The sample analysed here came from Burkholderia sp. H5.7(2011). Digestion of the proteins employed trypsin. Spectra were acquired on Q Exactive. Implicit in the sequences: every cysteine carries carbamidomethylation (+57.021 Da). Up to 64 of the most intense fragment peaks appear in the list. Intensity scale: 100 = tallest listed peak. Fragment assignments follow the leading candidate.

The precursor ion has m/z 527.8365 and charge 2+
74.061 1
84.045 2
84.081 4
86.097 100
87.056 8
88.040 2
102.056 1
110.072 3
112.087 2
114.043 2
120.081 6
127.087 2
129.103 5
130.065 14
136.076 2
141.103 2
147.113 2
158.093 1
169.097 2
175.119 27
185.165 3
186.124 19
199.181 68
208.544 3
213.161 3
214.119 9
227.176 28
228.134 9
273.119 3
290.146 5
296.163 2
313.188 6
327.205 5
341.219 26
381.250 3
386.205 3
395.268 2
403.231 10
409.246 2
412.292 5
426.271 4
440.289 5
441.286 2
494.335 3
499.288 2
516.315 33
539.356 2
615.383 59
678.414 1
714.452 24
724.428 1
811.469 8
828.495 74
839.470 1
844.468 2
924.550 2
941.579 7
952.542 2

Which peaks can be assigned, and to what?
175.119 y1, 290.146 y2, 403.231 y3, 516.315 y4, 615.383 y5, 714.452 y6, 828.495 y7, 941.579 y8, 227.176 b2, 341.219 b3, 440.289 b4, 539.356 b5, 158.093 y1-NH3, 273.119 y2-NH3, 386.205 y3-NH3, 499.288 y4-NH3, 811.469 y7-NH3, 924.550 y8-NH3, 199.181 a2, 412.292 a4, 185.165 internal VL-CO, 186.124 internal NV-CO, 213.161 internal VL, 214.119 internal NV, 228.134 internal LN, 313.188 internal NVV, 327.205 internal LNV, 426.271 internal LNVV, 86.097 immonium L/I, 87.056 immonium N, 88.040 immonium D, 112.087 immonium R-NH3

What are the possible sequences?
LLNVVLIDR - 99%